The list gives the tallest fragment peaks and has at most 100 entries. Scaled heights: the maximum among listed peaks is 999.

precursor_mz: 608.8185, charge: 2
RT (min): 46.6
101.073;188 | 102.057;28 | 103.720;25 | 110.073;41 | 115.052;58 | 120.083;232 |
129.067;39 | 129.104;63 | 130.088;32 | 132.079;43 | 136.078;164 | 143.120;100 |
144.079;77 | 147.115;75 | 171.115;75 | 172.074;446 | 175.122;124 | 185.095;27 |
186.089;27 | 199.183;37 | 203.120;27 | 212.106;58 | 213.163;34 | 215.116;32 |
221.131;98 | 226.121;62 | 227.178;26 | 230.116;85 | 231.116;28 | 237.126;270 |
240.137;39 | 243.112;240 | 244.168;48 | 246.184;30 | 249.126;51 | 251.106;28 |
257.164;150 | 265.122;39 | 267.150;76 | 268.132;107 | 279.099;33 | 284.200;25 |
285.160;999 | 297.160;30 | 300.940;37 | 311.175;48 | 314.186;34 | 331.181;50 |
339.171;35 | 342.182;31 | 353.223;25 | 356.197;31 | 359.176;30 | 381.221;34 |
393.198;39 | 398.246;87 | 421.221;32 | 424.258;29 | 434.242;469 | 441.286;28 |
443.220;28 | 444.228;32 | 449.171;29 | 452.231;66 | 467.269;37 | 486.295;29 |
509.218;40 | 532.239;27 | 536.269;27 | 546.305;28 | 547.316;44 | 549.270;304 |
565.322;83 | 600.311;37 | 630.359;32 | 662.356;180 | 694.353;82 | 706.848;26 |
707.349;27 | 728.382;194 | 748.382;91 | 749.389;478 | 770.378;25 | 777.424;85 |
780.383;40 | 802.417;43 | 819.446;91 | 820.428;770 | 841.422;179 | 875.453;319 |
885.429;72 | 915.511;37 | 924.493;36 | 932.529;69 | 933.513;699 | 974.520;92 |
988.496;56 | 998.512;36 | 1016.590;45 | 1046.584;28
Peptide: GGQVFYLYNR, high
PTMs: none
Monoisotopic mass: 1215.6037 Da
Precursor mass error: +15.4 ppm
Explained intensity: 19%
Order not fixed by the main ion series: Y8-N9
Assignments: 101.073 (Imm-Q), 115.052 (b2+), 120.083 (Imm-F), 136.078 (Imm-Y), 175.122 (y1+), 215.116 (a3+), 243.112 (b3+), 314.186 (a4+), 342.182 (b4+), 452.231 (y3+), 565.322 (y4+), 728.382 (y5+), 748.382 (b7-NH3+), 875.453 (y6+), 974.520 (y7+)
Probable co-eluting peptide: NGLLASLNSTAR, charge 2, m/z 608.84; its peaks: 172.074 (b2+), 285.160 (b3+), 398.246 (b4+), 434.242 (y4+), 819.446 (y8+), 932.529 (y9+)

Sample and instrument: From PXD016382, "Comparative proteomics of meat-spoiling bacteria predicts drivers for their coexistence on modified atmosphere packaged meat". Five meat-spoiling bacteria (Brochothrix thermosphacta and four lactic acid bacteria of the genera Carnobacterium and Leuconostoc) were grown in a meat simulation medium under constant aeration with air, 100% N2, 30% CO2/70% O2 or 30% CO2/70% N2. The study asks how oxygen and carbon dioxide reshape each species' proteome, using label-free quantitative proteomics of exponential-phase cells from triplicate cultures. The sample: material: bacterial cells; medium: meat simulation medium; time: exponential growth phase. Cleaved with trypsin. Measured on Q Exactive HF-X (HCD).